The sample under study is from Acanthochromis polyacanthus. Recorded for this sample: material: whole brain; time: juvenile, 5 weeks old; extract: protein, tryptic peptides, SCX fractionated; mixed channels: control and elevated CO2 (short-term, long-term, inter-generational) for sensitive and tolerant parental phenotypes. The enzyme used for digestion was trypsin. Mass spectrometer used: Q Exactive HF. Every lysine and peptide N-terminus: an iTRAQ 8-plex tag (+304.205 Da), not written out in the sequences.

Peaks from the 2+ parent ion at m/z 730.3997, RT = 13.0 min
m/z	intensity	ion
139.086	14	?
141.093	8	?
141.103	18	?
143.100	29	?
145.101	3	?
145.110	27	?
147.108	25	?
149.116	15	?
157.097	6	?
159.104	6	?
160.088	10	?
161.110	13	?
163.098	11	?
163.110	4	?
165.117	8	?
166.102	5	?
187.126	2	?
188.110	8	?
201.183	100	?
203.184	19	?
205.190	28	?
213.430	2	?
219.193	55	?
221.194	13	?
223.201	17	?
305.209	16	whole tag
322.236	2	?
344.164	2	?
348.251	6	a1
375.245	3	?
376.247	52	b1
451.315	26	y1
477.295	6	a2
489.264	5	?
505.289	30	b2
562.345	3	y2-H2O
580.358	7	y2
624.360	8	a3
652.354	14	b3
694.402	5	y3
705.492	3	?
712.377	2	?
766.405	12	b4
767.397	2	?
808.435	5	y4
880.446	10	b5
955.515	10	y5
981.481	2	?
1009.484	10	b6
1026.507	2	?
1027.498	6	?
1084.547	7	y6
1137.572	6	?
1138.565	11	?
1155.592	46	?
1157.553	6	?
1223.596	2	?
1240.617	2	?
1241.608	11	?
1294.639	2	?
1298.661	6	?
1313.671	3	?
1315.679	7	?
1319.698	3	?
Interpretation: AEFNNEK 99%
Modifications: only the fixed ones
Elemental formula: C50[13C]14H102N16[15N]2O20
Theoretical neutral mass: 1458.7928 Da
Bond coverage: 6 of 6